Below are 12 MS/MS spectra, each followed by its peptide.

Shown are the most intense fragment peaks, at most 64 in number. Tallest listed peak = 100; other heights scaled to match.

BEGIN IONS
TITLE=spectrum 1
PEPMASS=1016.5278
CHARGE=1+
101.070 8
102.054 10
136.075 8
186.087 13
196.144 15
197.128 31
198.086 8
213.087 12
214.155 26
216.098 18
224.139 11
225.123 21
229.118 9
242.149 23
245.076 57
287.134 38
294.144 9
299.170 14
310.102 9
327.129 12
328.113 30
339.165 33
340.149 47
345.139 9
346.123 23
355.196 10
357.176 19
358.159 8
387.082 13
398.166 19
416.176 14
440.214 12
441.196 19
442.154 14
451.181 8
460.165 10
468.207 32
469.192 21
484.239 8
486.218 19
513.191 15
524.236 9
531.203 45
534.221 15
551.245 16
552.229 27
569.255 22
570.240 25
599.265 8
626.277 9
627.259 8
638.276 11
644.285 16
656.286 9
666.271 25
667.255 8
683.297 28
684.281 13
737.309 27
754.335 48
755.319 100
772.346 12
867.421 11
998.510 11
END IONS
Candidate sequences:
- QLDETNALL - firm, 99%
Annotation: 101.070 is a(1), 102.054 is imm(E), 214.155 is a(2), 242.149 is b(2), 287.134 is int. TNA, 299.170 is int. NAL, 327.129 is int. ETN-H2O, 328.113 is int. DET-H2O, 340.149 is int. LDE-H2O, 345.139 is int. ETN, 346.123 is int. DET, 357.176 is b(3), 358.159 is int. LDE, 416.176 is int. ETNA, 460.165 is int. DETN, 468.207 is b(4)-H2O, 469.192 is b(4)-NH3, 486.218 is b(4), 569.255 is b(5)-H2O, 570.240 is b(5)-NH3, 683.297 is b(6)-H2O, 684.281 is b(6)-NH3, 754.335 is b(7)-H2O, 755.319 is b(7)-NH3, 772.346 is b(7), 867.421 is b(8)-H2O, 998.510 is parent-H2O

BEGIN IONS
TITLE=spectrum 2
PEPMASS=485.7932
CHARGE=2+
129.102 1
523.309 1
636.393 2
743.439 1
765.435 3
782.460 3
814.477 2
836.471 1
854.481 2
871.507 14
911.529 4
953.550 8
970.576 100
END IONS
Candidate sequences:
- RAVGRLEAV - good, 90%
Annotation: 523.309 is b(5)-NH3, 636.393 is b(6)-NH3, 743.439 is y(7), 765.435 is b(7)-NH3, 782.460 is b(7), 814.477 is y(8), 836.471 is b(8)-NH3, 970.576 is parent

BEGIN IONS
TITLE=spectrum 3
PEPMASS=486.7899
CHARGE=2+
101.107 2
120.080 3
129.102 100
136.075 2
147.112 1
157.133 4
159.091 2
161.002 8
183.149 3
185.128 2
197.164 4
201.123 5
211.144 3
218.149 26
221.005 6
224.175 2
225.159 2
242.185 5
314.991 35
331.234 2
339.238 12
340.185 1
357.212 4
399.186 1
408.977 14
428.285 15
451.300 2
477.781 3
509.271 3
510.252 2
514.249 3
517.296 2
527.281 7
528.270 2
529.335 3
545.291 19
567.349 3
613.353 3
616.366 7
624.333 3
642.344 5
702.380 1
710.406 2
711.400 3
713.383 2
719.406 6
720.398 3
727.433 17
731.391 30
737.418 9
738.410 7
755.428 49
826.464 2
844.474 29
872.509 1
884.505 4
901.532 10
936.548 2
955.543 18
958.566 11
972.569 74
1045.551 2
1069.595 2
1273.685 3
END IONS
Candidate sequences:
- KLDSTPLKA - firm, 99%
Annotation: 101.107 is a(1), 201.123 is y(2)-NH3, 218.149 is y(2), 224.175 is b(2)-H2O, 225.159 is b(2)-NH3, 242.185 is b(2), 331.234 is y(3), 339.238 is int. PLK, 340.185 is b(3)-NH3, 357.212 is b(3), 428.285 is y(4), 477.781 is parent-H2O 2+, 517.296 is a(5), 527.281 is b(5)-H2O, 528.270 is b(5)-NH3, 529.335 is y(5), 545.291 is b(5), 616.366 is y(6), 624.333 is b(6)-H2O, 642.344 is b(6), 713.383 is y(7)-H2O, 727.433 is a(7), 731.391 is y(7), 737.418 is b(7)-H2O, 755.428 is b(7), 826.464 is y(8)-H2O, 844.474 is y(8), 972.569 is parent

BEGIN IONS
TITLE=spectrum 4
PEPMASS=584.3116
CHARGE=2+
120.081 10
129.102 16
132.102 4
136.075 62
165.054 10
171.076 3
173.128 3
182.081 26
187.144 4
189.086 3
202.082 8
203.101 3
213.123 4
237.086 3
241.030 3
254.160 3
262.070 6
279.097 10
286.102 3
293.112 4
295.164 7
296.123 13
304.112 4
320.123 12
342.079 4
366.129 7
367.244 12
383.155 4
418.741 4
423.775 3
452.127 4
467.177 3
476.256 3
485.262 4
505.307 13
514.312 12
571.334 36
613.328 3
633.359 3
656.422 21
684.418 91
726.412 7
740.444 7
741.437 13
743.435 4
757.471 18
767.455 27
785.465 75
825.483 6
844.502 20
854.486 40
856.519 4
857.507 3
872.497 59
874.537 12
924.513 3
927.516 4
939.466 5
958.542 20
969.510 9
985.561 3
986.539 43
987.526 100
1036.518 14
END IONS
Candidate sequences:
- RPIFGLTSNY - firm, 99%
Annotation: 120.081 is imm(F), 136.075 is imm(Y), 171.076 is int. TS-H2O, 182.081 is y(1), 189.086 is int. TS, 202.082 is int. SN, 254.160 is b(2), 279.097 is y(2)-NH3, 296.123 is y(2), 366.129 is y(3)-NH3, 367.244 is b(3), 383.155 is y(3), 467.177 is y(4)-NH3, 485.262 is b(9)-NH3 2+, 514.312 is b(4), 571.334 is b(5), 656.422 is a(6), 684.418 is b(6), 757.471 is a(7), 767.455 is b(7)-H2O, 785.465 is b(7), 844.502 is a(8), 854.486 is b(8)-H2O, 872.497 is b(8), 958.542 is a(9), 969.510 is b(9)-NH3, 986.539 is b(9)

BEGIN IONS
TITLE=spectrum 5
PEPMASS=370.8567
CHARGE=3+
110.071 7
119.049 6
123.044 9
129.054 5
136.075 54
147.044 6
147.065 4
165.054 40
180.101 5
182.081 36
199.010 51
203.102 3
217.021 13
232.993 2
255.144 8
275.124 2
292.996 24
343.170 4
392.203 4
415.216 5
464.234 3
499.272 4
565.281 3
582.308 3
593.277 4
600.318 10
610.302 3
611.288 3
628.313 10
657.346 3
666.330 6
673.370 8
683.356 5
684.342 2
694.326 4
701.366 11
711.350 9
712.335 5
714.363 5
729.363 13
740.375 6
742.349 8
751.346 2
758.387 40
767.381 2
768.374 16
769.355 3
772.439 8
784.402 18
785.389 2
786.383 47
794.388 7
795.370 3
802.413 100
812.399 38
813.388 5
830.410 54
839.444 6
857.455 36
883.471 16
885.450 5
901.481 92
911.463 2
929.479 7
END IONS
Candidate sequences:
- EGRRETTVY - firm, 99%
Annotation: 136.075 is imm(Y), 182.081 is y(1), 343.170 is b(3), 499.272 is b(4), 600.318 is a(5), 610.302 is b(5)-H2O, 611.288 is b(5)-NH3, 628.313 is b(5), 701.366 is a(6), 711.350 is b(6)-H2O, 712.335 is b(6)-NH3, 729.363 is b(6), 802.413 is a(7), 812.399 is b(7)-H2O, 813.388 is b(7)-NH3, 830.410 is b(7), 901.481 is a(8), 911.463 is b(8)-H2O, 929.479 is b(8)

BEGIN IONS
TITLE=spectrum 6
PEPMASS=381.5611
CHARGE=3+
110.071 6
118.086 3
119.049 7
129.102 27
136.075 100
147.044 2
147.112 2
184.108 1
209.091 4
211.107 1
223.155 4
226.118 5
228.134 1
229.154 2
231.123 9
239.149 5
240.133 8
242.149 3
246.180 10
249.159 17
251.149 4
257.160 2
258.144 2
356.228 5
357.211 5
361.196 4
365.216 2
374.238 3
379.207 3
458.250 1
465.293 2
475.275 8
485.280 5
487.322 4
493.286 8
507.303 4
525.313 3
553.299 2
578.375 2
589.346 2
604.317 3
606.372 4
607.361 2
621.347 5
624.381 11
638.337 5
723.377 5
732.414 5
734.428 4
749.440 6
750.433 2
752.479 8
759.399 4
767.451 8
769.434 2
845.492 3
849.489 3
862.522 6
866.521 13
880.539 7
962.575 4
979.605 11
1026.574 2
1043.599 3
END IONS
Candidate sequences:
- YLNKHIQKV - firm, 99%
Annotation: 110.071 is imm(H), 118.086 is y(1), 136.075 is imm(Y), 228.134 is int. LN, 229.154 is y(2)-NH3, 242.149 is int. IQ, 246.180 is y(2), 249.159 is a(2), 251.149 is b(4)-H2O 2+, 257.160 is int. QK, 356.228 is y(3)-H2O, 357.211 is y(3)-NH3, 374.238 is y(3), 379.207 is int. HIQ, 487.322 is y(4), 493.286 is int. LNKH, 507.303 is int. KHIQ, 607.361 is y(5)-NH3, 624.381 is y(5), 638.337 is b(5)-H2O, 752.479 is y(6), 769.434 is b(6), 849.489 is y(7)-NH3, 866.521 is y(7), 962.575 is y(8)-NH3, 979.605 is y(8)

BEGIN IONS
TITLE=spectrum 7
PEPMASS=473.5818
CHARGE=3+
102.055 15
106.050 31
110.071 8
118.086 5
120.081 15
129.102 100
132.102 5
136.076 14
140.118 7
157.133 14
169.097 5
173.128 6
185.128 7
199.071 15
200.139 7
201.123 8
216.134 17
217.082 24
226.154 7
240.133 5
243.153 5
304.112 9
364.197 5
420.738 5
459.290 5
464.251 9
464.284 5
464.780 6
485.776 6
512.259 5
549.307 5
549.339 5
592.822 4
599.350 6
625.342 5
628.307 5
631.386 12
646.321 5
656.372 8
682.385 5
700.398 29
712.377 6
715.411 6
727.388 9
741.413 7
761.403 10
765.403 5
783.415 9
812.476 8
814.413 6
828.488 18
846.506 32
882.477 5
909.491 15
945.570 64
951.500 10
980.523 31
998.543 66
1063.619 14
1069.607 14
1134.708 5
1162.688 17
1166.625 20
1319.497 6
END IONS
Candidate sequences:
- SKLFNHLSAVSES - firm, 99%
Annotation: 102.055 is imm(E), 106.050 is y(1), 110.071 is imm(H), 120.081 is imm(F), 216.134 is b(2), 217.082 is y(2)-H2O, 304.112 is y(3)-H2O, 364.197 is b(6) 2+, 420.738 is b(7) 2+, 464.251 is b(8) 2+, 512.259 is int. LFNH, 549.307 is b(10) 2+, 592.822 is b(11) 2+, 727.388 is b(6), 909.491 is b(8)-H2O, 980.523 is b(9)-H2O, 998.543 is b(9), 1166.625 is b(11)-H2O

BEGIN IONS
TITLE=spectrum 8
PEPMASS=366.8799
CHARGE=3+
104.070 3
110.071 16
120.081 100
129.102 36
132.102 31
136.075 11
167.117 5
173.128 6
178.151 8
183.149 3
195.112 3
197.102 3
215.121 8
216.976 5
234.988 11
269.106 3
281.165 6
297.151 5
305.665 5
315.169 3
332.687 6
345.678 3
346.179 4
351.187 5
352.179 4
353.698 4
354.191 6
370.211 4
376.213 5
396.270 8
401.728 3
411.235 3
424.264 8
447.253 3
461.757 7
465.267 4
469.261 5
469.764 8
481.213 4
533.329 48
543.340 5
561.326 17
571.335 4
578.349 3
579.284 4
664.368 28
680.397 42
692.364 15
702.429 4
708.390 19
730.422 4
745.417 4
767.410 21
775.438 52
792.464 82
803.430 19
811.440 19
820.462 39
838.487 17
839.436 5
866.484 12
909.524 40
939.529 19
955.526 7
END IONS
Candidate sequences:
- KMHGRPLFL - firm, 98%
Annotation: 110.071 is imm(H), 120.081 is imm(F), 132.102 is y(1), 297.151 is b(5)-NH3 2+, 305.665 is b(5) 2+, 345.678 is b(6)-NH3 2+, 351.187 is int. HGR, 354.191 is b(6) 2+, 401.728 is b(7)-H2O 2+, 424.264 is int. GRPL, 702.429 is y(6), 792.464 is a(7), 803.430 is b(7)-NH3, 820.462 is b(7)

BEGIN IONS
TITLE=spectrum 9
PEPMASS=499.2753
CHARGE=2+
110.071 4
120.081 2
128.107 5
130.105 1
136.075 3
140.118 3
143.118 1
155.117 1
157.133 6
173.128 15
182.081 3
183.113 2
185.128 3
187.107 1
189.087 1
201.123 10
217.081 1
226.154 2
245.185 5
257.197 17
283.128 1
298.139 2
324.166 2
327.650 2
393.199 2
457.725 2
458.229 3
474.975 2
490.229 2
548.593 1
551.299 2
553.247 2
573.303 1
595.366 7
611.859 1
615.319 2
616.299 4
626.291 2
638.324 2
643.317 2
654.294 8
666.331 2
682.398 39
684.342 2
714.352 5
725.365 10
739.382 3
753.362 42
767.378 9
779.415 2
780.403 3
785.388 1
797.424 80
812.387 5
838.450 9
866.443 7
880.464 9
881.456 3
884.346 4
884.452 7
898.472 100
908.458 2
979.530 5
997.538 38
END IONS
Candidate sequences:
- VTDSGRHIL - firm, 99%
Annotation: 110.071 is imm(H), 173.128 is a(2), 183.113 is b(2)-H2O, 189.087 is int. TD-CO, 201.123 is b(2), 217.081 is int. TD, 245.185 is y(2), 298.139 is b(3)-H2O, 595.366 is y(5), 616.299 is b(6), 682.398 is y(6), 725.365 is a(7), 753.362 is b(7), 779.415 is y(7)-H2O, 780.403 is y(7)-NH3, 797.424 is y(7), 838.450 is a(8), 866.443 is b(8), 880.464 is y(8)-H2O, 898.472 is y(8), 997.538 is parent

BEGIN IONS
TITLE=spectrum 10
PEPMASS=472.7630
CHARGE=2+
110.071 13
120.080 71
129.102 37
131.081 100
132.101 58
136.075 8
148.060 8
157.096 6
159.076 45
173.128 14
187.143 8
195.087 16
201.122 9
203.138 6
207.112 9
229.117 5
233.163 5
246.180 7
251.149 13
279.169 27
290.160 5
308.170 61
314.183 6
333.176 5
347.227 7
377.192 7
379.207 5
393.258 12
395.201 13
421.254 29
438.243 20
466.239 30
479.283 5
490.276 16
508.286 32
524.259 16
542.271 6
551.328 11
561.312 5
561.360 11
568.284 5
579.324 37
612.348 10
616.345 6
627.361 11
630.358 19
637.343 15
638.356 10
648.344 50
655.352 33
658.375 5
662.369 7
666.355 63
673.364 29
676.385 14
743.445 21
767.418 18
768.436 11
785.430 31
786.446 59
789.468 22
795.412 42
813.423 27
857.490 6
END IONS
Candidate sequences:
- SALGHLSFL - firm, 99%
Annotation: 110.071 is imm(H), 120.080 is imm(F), 131.081 is a(2), 132.101 is y(1), 159.076 is b(2), 173.128 is int. LS-CO, 195.087 is int. GH, 201.122 is int. LS, 251.149 is int. HL, 279.169 is y(2), 308.170 is int. LGH, 379.207 is int. ALGH, 395.201 is int. GHLS, 421.254 is int. LGHL, 438.243 is a(5), 466.239 is b(5), 479.283 is y(4), 551.328 is a(6), 561.312 is b(6)-H2O, 579.324 is b(6), 616.345 is y(5), 638.356 is a(7), 648.344 is b(7)-H2O, 655.352 is y(6)-H2O, 666.355 is b(7), 673.364 is y(6), 768.436 is y(7)-H2O, 785.430 is a(8), 786.446 is y(7), 795.412 is b(8)-H2O, 813.423 is b(8), 857.490 is y(8)

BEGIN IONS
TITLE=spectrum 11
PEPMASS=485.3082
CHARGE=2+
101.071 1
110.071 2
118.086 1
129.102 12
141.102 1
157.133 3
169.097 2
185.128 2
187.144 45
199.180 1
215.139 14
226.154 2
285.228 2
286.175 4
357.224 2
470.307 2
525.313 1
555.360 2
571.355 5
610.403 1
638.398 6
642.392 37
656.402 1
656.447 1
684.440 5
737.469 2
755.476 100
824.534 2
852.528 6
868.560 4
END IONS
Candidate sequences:
- TLISRLPAV - firm, 99%
Annotation: 118.086 is y(1), 141.102 is int. PA-CO, 169.097 is int. PA, 187.144 is a(2), 215.139 is b(2), 286.175 is y(3), 357.224 is int. ISR, 470.307 is int. LISR, 555.360 is y(5), 571.355 is b(5), 642.392 is y(6), 656.447 is a(6), 684.440 is b(6), 737.469 is y(7)-H2O, 755.476 is y(7), 824.534 is a(8), 852.528 is b(8), 868.560 is y(8)

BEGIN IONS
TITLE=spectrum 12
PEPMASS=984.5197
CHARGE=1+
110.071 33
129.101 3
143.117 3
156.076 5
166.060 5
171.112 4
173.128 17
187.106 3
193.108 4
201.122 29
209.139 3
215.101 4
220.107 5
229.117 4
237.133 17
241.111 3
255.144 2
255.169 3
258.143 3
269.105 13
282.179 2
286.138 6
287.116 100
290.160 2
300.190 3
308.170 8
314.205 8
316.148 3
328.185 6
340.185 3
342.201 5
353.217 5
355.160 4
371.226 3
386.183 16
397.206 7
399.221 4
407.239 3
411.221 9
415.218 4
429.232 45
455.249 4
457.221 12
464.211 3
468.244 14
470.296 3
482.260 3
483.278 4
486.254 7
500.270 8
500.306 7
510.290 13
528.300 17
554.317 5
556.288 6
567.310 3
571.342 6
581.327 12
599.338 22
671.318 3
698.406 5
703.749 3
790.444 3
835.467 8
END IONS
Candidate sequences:
- SLLDVAVHM - firm, 99%
Annotation: 110.071 is imm(H), 143.117 is int. VA-CO, 171.112 is int. VA, 173.128 is a(2), 187.106 is int. DV-CO, 201.122 is b(2), 209.139 is int. VH-CO, 215.101 is int. DV, 229.117 is int. LD, 237.133 is int. VH, 269.105 is y(2)-H2O, 286.138 is int. DVA, 287.116 is y(2), 308.170 is int. AVH, 314.205 is b(3), 328.185 is int. LDV, 342.201 is int. LLD, 386.183 is y(3), 399.221 is int. LDVA, 407.239 is int. VAVH, 411.221 is b(4)-H2O, 429.232 is b(4), 457.221 is y(4), 500.306 is a(5), 510.290 is b(5)-H2O, 528.300 is b(5), 556.288 is y(5), 571.342 is a(6), 581.327 is b(6)-H2O, 599.338 is b(6), 671.318 is y(6), 698.406 is b(7), 835.467 is b(8)

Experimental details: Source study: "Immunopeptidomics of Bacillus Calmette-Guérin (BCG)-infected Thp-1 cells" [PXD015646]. These peptides were analyzed without prior protease digestion. Instrument of acquisition: Orbitrap Fusion Lumos.